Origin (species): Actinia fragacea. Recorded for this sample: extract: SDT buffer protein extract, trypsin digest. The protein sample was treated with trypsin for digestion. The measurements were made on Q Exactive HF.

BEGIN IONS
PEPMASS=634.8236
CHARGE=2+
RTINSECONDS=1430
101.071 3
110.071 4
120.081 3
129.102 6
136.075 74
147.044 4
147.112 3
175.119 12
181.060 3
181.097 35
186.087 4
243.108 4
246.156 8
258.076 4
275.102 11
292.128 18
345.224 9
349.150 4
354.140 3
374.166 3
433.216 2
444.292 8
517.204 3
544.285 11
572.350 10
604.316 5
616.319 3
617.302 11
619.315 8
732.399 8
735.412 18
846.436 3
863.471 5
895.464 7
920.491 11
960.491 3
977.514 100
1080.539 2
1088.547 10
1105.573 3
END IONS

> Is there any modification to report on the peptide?
The answer is no.

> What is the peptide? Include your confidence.
YQGGQYQVVAR
Estimated confidence: 0.99

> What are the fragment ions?
* 175.12 = y1
* 246.16 = y2
* 345.22 = y3
* 444.29 = y4
* 572.35 = y5
* 735.41 = y6
* 863.47 = y7
* 920.49 = y8
* 977.51 = y9
* 1105.57 = y10
* 292.13 = b2
* 349.15 = b3
* 960.49 = y9-NH3
* 1088.55 = y10-NH3
* 275.10 = b2-NH3
* 517.20 = b5-NH3
* 186.09 = int QG
* 243.11 = int QGG
* 101.07 = Q immonium
* 136.08 = Y immonium